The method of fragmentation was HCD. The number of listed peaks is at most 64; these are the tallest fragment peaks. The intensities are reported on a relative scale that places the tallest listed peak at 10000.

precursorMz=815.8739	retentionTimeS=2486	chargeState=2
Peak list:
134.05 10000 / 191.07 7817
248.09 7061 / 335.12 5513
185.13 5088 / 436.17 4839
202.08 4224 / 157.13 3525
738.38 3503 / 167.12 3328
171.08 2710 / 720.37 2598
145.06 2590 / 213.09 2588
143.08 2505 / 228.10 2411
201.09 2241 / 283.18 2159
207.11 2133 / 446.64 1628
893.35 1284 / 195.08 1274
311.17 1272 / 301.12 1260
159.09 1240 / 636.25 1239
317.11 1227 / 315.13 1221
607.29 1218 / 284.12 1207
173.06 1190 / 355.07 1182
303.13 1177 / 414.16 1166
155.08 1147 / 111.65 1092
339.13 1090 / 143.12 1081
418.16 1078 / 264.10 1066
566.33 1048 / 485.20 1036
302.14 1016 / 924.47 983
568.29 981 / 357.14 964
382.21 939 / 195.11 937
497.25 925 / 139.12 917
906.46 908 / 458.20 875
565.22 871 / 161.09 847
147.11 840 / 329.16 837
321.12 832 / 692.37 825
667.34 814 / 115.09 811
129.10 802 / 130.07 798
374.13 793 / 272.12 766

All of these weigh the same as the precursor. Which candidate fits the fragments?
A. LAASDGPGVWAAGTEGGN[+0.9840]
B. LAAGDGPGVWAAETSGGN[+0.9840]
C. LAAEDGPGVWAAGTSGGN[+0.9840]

Answer: B, LAAGDGPGVWAAETSGGN[+0.9840].

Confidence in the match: 99%
Fragment ions: int. AA-CO = 115.09 | y_1 = 134.05 | int. AA = 143.08 | int. SG = 145.06 | int. GP = 155.08 | a_2 = 157.13 | imm W = 159.09 | b_2-H2O = 167.12 | y_2-H2O = 173.06 | b_2 = 185.13 | y_2 = 191.07 | int. AE = 201.09 | int. SGG = 202.08 | y_3 = 248.09 | int. AAE = 272.12 | int. AET-H2O = 284.12 | int. AGDG = 301.12 | int. AET = 302.14 | int. TSGG = 303.13 | int. GPGV = 311.17 | int. AAGD = 315.13 | y_4-H2O = 317.11 | int. WAA = 329.16 | y_4 = 335.12 | y_5-H2O = 418.16 | y_5 = 436.17 | int. WAAE = 458.20 | y_6 = 565.22 | y_7 = 636.25 | b_9-H2O = 720.37 | b_9 = 738.38 | b_10-H2O = 906.46 | b_10 = 924.47